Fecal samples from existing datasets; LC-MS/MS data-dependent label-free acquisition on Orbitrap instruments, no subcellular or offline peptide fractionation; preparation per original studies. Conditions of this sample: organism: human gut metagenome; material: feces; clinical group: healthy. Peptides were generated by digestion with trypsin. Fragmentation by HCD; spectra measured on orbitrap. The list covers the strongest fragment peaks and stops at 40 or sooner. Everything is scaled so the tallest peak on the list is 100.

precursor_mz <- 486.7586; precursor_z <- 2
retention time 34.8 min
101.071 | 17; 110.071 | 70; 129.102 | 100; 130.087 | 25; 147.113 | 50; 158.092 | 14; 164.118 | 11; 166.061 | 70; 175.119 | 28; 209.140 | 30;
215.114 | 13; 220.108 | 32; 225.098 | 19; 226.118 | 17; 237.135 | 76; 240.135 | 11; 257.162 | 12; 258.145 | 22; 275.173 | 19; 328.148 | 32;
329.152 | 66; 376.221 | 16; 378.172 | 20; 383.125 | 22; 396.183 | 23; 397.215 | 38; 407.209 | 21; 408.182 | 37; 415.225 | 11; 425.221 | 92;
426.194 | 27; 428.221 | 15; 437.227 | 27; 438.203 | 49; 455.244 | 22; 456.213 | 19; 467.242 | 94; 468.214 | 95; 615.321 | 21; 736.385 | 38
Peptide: VHSTTATQK
Chance of being right: 99%
Mods: none
Formula: C40H69N13O15
Monoisotopic mass: 971.5036 Da
Precursor mass error: -1.0 ppm
Bond coverage: 6 of 8
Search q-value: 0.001
Peptide ends: one end was not made by the enzyme
Stretches of unproven order: S3-T4, T5-A6
Fragment ions: 101.071 immonium Q, 110.071 immonium H, 129.102 y1-H2O, 130.087 y1-NH3, 147.113 y1, 209.140 a2, 237.135 b2, 257.162 y2-H2O, 258.145 y2-NH3, 275.173 y2, 376.221 y3, 407.209 b4-H2O, 425.221 b4, 428.221 y8-H2O(2+), 437.227 y8(2+), 736.385 y7